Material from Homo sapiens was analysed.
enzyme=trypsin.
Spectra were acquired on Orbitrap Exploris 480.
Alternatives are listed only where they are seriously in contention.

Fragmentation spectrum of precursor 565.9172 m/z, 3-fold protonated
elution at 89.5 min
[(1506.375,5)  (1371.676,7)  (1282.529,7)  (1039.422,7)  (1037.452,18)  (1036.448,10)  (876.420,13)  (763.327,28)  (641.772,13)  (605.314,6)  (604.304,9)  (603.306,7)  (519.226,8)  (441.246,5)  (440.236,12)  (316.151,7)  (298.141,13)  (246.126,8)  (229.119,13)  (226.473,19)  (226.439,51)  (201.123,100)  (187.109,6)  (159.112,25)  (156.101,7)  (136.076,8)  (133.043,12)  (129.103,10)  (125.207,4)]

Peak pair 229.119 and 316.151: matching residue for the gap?
The gap equals 87.032 and corresponds to serine (S), which has a residue mass of 87.032.

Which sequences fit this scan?
* DISVGGMC[Carbamidomethyl]IC[Carbamidomethyl]YGHAR: high, 99%

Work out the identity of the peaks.
133.043: immonium C(cam)
136.076: immonium Y
159.112: SV-CO internal
187.109: SV internal
201.123: a2
229.119: b2
298.141: b3-H2O
316.151: b3
440.236: y4
603.306: y5
763.327: y6
876.420: y7
1036.448: y8

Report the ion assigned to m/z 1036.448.
That peak, m/z 1036.448, is y8: the last 8 residues (CICYGHAR), charge 1+.

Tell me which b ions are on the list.
b2 and b3.